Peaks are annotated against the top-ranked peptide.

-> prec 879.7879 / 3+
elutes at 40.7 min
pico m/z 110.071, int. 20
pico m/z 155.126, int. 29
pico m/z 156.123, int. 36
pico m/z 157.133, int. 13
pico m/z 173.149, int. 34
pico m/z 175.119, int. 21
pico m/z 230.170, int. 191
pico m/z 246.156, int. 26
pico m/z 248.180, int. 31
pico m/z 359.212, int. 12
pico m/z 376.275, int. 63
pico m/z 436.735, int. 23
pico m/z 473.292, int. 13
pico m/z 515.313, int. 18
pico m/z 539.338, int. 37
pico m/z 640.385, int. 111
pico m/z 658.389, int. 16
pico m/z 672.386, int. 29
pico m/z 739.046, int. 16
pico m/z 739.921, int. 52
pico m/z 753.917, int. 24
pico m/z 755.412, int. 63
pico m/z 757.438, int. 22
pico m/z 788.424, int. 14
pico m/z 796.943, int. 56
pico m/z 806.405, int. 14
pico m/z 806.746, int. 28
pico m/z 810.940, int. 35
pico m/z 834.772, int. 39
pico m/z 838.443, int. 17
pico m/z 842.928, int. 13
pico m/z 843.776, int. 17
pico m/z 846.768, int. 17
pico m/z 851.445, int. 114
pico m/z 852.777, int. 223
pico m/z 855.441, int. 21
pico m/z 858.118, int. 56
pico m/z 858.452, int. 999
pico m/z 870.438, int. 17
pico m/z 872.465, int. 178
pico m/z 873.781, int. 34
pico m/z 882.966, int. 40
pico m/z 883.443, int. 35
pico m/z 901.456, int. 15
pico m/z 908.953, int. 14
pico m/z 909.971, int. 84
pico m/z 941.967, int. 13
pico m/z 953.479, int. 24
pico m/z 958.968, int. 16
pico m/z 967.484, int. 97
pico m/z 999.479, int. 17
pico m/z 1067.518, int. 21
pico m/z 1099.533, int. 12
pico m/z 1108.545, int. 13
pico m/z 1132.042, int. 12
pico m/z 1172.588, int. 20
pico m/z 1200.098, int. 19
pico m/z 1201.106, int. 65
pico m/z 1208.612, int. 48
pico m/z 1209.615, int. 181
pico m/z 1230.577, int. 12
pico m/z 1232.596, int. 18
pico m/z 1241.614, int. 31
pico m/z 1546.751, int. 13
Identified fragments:
230.170: cleaved tag
359.212: b1
376.275: y1
436.735: b5++
515.313: b2
539.338: y2
640.385: y3
672.386: b7++
753.917: b8++
755.412: y4
757.438: b4
810.940: b9++
851.445: y10-CH4SO++
855.441: b5-NH3
858.452: precursor-CH4SO+++
870.438: y5
872.465: b5
873.781: precursor-H2O+++
883.443: y10++
941.967: b11++
953.479: y6-CH4SO
999.479: b12++
1067.518: y7-CH4SO
1230.577: y8-CH4SO
Peptide call: [TMT6plex]-ERIEDNK[TMT6plex]YNM[Oxidation]DDTYK[TMT6plex]
How sure: secure
Runners-up: n/a
Modified residues: a TMT 6/10/11-plex tag on the N-terminus, a TMT 6/10/11-plex tag on K7, oxidation on M10 and a TMT 6/10/11-plex tag on K15; Calculated mass: 2636.3361 Da; Precursor mass error: +2.2 ppm; Matched intensity: 58%; Backbone bonds with an ion: 12 of 14; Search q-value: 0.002; Taxon: Plasmodium falciparum; Residues whose order the peaks leave open: I3-E4, N6-K7

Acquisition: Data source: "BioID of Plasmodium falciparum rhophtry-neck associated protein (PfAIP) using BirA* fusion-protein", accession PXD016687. This sample is of Plasmodium falciparum origin. The study characterises the rhoptry protein ARO and its interacting protein AIP in Plasmodium falciparum and their role in red blood cell invasion. Proximity biotinylation (DiQ-BioID) was used: parasites expressing PfAIP-2xFKBP-GFP and a mCherry-FRB-BirA* ligase were split into rapalog-treated and untreated cultures, biotinylated proteins were enriched and compared by TMT labelling. Schizont-stage infected erythrocytes purified, lysed; streptavidin pull-down of biotinylated proteins, on-bead trypsin digestion, TMT6plex labelling and pooling; nanoLC C18 (HSS T3), Q Exactive Plus, positive DDA. Sample conditions: material: schizont-infected erythrocytes; genotype: PfAIP-2xFKBP-GFP with mCherry-FRB-BirA* ligase; extract: streptavidin enrichment of biotinylated proteins; method: TMT labelling, nanoLC-MS/MS Q Exactive Plus, positive DDA; mixed samples: rapalog-treated and untreated. The peptides result from digestion with trypsin.